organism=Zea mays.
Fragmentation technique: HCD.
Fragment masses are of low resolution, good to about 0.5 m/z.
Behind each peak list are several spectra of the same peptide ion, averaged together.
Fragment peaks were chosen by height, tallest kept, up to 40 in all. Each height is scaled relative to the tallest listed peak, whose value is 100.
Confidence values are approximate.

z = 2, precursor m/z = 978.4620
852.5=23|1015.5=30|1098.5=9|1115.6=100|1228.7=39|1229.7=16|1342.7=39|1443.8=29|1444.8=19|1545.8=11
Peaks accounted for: y10-17 (1098.5) | y10 (1115.6) | y11 (1228.7) | y11 iso1 (1229.7) | y12 (1342.7) | y13 (1443.8) | y13 iso1 (1444.8) | b14-18 (1545.8)
Proposed peptides:
* FTYTTNLTYGNSLSSMR, probability 90%
Formula: C85H130N22O29S | Calculated monoisotopic mass: 1954.9095 Da | Share of listed intensity explained: 83%